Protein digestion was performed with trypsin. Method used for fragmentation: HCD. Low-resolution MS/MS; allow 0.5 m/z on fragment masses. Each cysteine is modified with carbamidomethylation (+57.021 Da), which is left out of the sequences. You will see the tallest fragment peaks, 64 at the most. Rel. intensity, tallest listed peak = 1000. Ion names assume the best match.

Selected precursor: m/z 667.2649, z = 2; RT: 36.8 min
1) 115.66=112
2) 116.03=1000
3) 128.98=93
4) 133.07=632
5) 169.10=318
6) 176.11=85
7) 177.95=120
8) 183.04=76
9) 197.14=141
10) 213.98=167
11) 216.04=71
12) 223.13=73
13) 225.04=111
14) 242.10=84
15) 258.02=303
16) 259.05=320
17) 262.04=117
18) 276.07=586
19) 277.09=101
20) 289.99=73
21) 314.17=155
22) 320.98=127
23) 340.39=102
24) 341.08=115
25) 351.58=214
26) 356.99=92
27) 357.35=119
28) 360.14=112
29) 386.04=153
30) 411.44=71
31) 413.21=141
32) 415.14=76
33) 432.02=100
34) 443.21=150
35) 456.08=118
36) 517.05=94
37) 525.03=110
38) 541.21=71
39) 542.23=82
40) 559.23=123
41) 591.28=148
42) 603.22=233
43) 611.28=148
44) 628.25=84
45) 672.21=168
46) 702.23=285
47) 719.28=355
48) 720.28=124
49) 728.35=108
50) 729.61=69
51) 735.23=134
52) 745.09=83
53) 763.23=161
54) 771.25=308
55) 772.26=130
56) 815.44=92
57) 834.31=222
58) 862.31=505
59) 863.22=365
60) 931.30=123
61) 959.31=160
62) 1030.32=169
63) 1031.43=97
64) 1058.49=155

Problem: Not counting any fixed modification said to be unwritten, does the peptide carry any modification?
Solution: No, none.

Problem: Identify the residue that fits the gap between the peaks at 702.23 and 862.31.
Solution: Gap: 160.08 | Match: cysteine (C) with carbamidomethylation | Residue mass: 160.03

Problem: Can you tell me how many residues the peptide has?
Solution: 11 residues.

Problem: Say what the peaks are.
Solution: 116.03 y1+, 276.07 y2+, 862.31 b7+, 259.05 y2-NH3+, 169.10 a2+, 258.02 y2-H2O+, 702.23 b6+, 834.31 a7+, 959.31 b8+, 1058.49 b9+, 413.21 b4+, 197.14 b2+, 931.30 a8+, 542.23 b5+

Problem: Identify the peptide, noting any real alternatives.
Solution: {"VPTDECCPVCP": 0.99}